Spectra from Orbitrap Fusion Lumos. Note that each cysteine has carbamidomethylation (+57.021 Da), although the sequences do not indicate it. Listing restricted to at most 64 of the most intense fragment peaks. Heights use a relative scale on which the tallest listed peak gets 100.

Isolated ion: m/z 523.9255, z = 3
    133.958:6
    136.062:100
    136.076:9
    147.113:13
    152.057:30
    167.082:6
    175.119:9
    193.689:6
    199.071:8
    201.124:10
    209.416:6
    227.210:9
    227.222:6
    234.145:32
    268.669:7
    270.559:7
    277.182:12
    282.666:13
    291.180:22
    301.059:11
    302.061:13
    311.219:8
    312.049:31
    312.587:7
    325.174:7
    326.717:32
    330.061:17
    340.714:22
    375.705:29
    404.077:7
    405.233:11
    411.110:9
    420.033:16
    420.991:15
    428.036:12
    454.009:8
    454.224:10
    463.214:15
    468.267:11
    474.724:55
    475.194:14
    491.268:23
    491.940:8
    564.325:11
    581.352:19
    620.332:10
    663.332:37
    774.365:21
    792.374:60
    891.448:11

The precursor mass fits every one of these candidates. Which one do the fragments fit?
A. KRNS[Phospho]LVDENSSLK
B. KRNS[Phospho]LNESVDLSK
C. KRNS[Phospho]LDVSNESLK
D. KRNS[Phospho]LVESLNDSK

The answer is D. Looking at matched b and y ions, we get 3 for A, 3 for B, 2 for C and 7 for D.

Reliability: confident
Fragment ions: 147.11 = y1, 234.15 = y2, 291.18 = b5-H3PO4^2, 340.71 = b6-H3PO4^2, 405.23 = b7-H3PO4^2, 454.22 = b7^2, 463.21 = y4, 468.27 = b4-H3PO4, 491.27 = precursor-H3PO4^3, 581.35 = b5-H3PO4, 663.33 = y6, 774.37 = y7-H2O, 792.37 = y7, 891.45 = y8